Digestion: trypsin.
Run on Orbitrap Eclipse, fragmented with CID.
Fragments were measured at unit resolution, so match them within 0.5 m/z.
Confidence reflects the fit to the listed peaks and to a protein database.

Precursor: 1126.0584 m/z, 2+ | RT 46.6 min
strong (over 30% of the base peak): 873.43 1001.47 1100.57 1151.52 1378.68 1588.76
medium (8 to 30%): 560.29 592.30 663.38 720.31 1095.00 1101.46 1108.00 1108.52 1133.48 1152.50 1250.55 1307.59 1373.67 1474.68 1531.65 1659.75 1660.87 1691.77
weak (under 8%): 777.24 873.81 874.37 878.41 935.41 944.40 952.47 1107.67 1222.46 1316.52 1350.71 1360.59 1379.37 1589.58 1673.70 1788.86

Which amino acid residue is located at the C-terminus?
R = arginine.

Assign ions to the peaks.
y_6 560.29
y_9 +PSE 873.43
y_10 +A 944.40
y_11 +G 1001.47
y_12 +V 1100.57
y_14 +TD 1316.52
y_15 +G 1373.67
y_16 +T 1474.68
y_17 +G 1531.65
y_18 +G 1588.76
y_19 +A 1659.75
y_20 +E 1788.86
b_3 +[TMTpro]-GTE 592.30
b_4 +A 663.38
b_5 +G 720.31
b_6 +G 777.24
b_7 +T 878.41
b_8 +G 935.41
b_10 +TD 1151.52
b_11 +V 1250.55
b_12 +G 1307.59
b_13 +A 1378.68
b_16 +PSE 1691.77
b_10-H2O 1133.48
b_13-H2O 1360.59
b_16-H2O 1673.70
a_13 1350.71
y_12 13C 1101.46
b_10 13C 1152.50
y_18 13C 1589.58
y_19 13C 1660.87

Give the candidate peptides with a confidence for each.
[TMTpro]-GTEAGGTGTDVGAPSEGASIGR
Chance of being right: 0.99
Other candidates: none in contention

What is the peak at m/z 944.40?
The peak at m/z 944.40 comes from y_10, that is, the last 10 residues (APSEGASIGR), charge 1+.

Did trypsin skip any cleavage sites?
No missed sites.

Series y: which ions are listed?
y6, y9, y10, y11, y12, y14, y15, y16, y17, y18, y19 and y20.